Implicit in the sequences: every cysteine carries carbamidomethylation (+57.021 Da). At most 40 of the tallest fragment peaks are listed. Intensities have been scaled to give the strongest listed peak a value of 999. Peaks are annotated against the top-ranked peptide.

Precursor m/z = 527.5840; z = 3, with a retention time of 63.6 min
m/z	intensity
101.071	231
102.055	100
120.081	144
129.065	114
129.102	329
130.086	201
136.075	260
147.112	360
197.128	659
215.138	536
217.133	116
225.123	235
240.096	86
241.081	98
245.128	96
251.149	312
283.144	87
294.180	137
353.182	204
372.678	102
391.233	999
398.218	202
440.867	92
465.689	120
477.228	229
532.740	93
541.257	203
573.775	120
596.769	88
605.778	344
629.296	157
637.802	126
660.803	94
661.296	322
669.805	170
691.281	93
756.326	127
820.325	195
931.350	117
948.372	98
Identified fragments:
m/z 147.112: y1 +K
m/z 294.180: y2 +F
m/z 391.233: y3 +P
m/z 477.228: y8^2
m/z 541.257: y9^2 +Q
m/z 605.778: y10^2 +E
m/z 669.805: y11^2 +Q
m/z 129.102: y1-H2O
m/z 130.086: y1-NH3
m/z 532.740: y9-NH3^2
m/z 573.775: y10-CH4SO^2
m/z 596.769: y10-H2O^2
m/z 660.803: y11-H2O^2
m/z 661.296: y11-NH3^2
m/z 225.123: b2-H2O
m/z 353.182: b3-H2O
m/z 102.055: a1
m/z 215.138: a2
m/z 217.133: int. PF-CO
m/z 245.128: int. PF
m/z 101.071: Q immonium
m/z 120.081: F immonium
Rank 1: ELQEQM(ox)SRGDPFK (confidence 0.99)
Modifications: oxidation on M6
Share of listed intensity explained: 64%
Source protein: eIF5-mimic protein 2 (BZW1, Q7L1Q6)
Taxon: Homo sapiens

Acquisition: Organism(s): Homo sapiens. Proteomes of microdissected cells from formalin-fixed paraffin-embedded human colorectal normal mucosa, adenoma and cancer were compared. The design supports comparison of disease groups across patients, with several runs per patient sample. Recorded for this sample: material: colorectal tissue, microdissected cells (FFPE); clinical group: normal mucosa. The enzyme used for digestion was trypsin. Fragment ions were generated by HCD.